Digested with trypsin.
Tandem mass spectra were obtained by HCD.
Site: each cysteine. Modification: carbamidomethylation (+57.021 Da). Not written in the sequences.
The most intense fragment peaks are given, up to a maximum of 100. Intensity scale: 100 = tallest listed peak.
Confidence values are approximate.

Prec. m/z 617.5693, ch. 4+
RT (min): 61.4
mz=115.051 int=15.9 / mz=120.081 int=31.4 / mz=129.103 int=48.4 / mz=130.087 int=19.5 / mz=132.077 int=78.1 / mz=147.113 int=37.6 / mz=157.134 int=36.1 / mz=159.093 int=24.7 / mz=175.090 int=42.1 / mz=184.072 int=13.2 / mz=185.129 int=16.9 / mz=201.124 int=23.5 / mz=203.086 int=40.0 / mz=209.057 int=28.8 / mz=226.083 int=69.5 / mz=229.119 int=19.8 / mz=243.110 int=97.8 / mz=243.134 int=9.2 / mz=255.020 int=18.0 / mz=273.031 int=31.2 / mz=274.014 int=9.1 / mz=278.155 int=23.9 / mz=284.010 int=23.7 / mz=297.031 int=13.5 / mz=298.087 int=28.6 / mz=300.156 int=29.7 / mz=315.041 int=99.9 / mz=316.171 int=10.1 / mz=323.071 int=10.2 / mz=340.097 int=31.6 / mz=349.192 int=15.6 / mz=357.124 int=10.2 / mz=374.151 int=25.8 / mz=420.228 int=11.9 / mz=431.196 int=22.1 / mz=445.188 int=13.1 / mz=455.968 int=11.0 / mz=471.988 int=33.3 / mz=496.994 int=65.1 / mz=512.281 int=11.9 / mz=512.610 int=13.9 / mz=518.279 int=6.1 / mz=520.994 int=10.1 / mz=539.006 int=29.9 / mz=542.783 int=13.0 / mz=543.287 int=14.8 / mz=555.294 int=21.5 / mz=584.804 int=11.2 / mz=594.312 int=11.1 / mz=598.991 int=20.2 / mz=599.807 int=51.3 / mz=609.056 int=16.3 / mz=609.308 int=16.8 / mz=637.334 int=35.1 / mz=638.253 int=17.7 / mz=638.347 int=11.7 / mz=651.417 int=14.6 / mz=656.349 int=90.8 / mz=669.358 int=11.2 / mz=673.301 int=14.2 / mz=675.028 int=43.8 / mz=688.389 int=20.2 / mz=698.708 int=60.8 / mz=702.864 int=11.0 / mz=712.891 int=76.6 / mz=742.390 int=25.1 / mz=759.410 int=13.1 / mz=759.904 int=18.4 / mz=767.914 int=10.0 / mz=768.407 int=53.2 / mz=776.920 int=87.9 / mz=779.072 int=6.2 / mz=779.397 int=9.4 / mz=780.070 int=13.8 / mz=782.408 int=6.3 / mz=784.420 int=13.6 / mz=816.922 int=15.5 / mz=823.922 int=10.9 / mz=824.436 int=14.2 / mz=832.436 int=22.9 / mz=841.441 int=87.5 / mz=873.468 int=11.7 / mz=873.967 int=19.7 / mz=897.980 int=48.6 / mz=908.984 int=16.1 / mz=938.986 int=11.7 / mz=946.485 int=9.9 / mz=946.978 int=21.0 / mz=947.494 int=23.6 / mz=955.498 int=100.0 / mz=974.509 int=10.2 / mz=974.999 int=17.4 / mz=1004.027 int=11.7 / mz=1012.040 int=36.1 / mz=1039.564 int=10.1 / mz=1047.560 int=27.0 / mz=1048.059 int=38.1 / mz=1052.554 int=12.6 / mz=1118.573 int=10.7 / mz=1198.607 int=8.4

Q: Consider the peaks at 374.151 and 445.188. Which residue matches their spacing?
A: The spacing of 71.037 matches alanine (A), whose residue mass is 71.037.

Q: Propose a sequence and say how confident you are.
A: NQMALDLEQLLNHREELAAMK
Assignment confidence: firm, 99%
Other candidates: nothing close

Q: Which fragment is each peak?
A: 129.103 y1-H2O; 130.087 y1-NH3; 147.113 y1; 157.134 int. AL-CO; 175.090 int. MA-CO; 185.129 int. AL; 201.124 int. LD-CO; 203.086 int. MA; 226.083 b2-NH3; 229.119 int. LD; 243.110 b2; 243.134 int. LE; 278.155 y2; 300.156 int. ALD; 316.171 int. MAL; 349.192 y3; 357.124 b3-NH3; 374.151 b3; 420.228 y4; 431.196 int. MALD; 445.188 b4; 518.279 y13+++; 542.783 y9++; 543.287 y9++ M+1; 598.991 y15+++; 599.807 y10++; 637.334 y16+++; 656.349 y11++; 673.301 b6; 675.028 y17+++; 698.708 y18+++; 712.891 y12++; 742.390 y19+++; 767.914 y13-H2O++; 768.407 y13-NH3++; 776.920 y13++; 832.436 y14-H2O++; 841.441 y14++; 897.980 y15++; 946.485 y16-H2O++; 946.978 y16-NH3++; 947.494 y8; 955.498 y16++; 1012.040 y17++; 1047.560 y18++; 1048.059 y18++ M+1; 1198.607 y10

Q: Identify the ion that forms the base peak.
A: The identity of the m/z 955.498 peak is y16++: the last 16 residues (DLEQLLNHREELAAMK), charge 2+.

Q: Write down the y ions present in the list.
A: y1, y2, y3, y4, y8, y9, y10, y11, y12, y13, y14, y15, y16, y17, y18 and y19.

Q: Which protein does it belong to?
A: Progesterone-induced-blocking factor 1 (PIBF1, Q8WXW3), residues 669 to 689.